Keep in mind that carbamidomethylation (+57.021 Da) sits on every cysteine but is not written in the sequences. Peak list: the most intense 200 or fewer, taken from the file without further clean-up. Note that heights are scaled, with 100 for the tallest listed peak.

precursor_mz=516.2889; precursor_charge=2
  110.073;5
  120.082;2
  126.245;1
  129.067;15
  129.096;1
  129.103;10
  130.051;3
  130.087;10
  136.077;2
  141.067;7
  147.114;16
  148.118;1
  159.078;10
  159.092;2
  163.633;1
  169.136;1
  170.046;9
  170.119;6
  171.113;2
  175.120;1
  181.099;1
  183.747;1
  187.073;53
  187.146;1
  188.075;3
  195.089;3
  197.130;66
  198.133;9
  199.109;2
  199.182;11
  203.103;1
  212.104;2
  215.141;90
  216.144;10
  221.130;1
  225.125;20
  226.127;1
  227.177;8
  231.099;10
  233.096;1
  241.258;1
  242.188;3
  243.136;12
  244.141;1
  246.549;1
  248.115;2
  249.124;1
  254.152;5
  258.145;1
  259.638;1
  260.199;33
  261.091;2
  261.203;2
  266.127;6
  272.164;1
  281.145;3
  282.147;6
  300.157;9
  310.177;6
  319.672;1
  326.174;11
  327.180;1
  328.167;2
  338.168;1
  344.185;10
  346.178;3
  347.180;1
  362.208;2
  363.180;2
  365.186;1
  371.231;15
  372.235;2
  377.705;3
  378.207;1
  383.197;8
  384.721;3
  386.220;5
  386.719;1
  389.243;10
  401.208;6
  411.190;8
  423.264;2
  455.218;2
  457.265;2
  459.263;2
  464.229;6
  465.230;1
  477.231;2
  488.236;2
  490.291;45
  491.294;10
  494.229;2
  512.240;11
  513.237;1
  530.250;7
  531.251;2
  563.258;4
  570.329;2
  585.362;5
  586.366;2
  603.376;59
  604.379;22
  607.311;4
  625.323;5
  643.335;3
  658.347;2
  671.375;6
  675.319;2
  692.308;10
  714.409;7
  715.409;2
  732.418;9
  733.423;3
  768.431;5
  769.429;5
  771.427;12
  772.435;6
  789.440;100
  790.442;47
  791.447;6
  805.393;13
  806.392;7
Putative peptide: EIGELTQ[Deamidated]LK
P(correct): 0.99
PTMs: deamidation on Q7 | Formula: C45H78N10O17 | Calculated mass: 1030.5546 Da | Intensity explained: 69% | Backbone bonds with an ion: 7 of 8 | Protein: Ras suppressor protein 1 (RSU1, Q15404) | Location: 175-183 | Residues whose order the peaks leave open: E1-I2
Fragment ions:
129.103  y(1)-H2O
130.087  y(1)-NH3
147.114  y(1)
148.118  y(1) isotope
159.078  int(GE-CO)
171.113  int(IG)
187.073  int(GE)
188.075  int(GE) isotope
203.103  int(TQ[Deamidated]-CO)
215.141  a(2)
216.144  a(2) isotope
225.125  b(2)-H2O
226.127  b(2)-H2O isotope
231.099  int(TQ[Deamidated])
242.188  y(2)-H2O
243.136  b(2)
244.141  b(2) isotope
260.199  y(2)
261.203  y(2) isotope
272.164  a(3)
282.147  b(3)-H2O
300.157  b(3)
326.174  int(ELT-H2O)
327.180  int(ELT-H2O) isotope
344.185  int(ELT)
371.231  y(3)-H2O
372.235  y(3)-H2O isotope
386.220  y(7)-H2O²⁺
386.719  y(7)-H2O²⁺ isotope
389.243  y(3)
401.208  int(GELT)
411.190  b(4)-H2O
490.291  y(4)
491.294  y(4) isotope
585.362  y(5)-H2O
586.366  y(5)-H2O isotope
603.376  y(5)
604.379  y(5) isotope
625.323  b(6)-H2O
643.335  b(6)
714.409  y(6)-H2O
715.409  y(6)-H2O isotope
732.418  y(6)
733.423  y(6) isotope
771.427  y(7)-H2O
772.435  y(7)-H2O isotope
789.440  y(7)
790.442  y(7) isotope
791.447  y(7) 2nd isotope

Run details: Derived from Homo sapiens. The peptides result from digestion with trypsin. Fragmentation was carried out by HCD.